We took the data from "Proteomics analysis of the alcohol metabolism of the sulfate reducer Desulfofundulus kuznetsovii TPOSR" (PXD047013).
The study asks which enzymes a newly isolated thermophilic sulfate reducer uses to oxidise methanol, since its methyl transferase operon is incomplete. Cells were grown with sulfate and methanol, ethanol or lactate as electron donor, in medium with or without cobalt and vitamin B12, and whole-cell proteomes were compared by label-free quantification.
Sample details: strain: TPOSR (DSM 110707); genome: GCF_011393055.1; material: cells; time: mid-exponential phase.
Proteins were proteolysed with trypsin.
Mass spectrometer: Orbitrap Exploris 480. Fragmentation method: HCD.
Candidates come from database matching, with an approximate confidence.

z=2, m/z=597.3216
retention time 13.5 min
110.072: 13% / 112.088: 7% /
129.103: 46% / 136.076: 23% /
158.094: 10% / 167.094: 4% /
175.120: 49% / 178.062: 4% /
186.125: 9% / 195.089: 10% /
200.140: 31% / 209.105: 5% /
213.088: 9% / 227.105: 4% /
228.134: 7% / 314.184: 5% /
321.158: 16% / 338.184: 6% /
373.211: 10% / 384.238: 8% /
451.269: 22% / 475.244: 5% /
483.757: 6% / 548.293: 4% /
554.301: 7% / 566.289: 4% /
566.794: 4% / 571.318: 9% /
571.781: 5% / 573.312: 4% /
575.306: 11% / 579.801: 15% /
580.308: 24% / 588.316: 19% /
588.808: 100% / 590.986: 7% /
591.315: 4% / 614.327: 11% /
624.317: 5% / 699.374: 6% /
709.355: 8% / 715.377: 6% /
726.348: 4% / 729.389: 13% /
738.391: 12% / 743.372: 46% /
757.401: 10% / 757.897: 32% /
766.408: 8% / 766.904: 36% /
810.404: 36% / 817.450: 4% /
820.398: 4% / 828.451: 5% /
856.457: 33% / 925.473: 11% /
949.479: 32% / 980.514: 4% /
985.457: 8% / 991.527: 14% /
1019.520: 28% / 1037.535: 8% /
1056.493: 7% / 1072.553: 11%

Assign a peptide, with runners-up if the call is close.
NIRTEEIYR
Confidence in the match: high

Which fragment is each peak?
precursor-NH3(2+) = 588.808 | y1 = 175.120 | b6 = 743.372 | y6 = 810.404 | b7 = 856.457 | y7-NH3 = 949.479 | a2 = 200.140 | b8 = 1019.520 | y4 = 580.308 | immonium Y = 136.076 | y3 = 451.269 | precursor-H2O(2+) = 588.316 | y2-NH3 = 321.158 | a8 = 991.527 | b5 = 614.327 | y1-NH3 = 158.094 | b3 = 384.238 | y5 = 709.355 | immonium R-NH3 = 112.088 | b2 = 228.134 | y7(2+) = 483.757 | y2 = 338.184 | a6 = 715.377 | y7-NH3(2+) = 475.244 | b6-NH3 = 726.348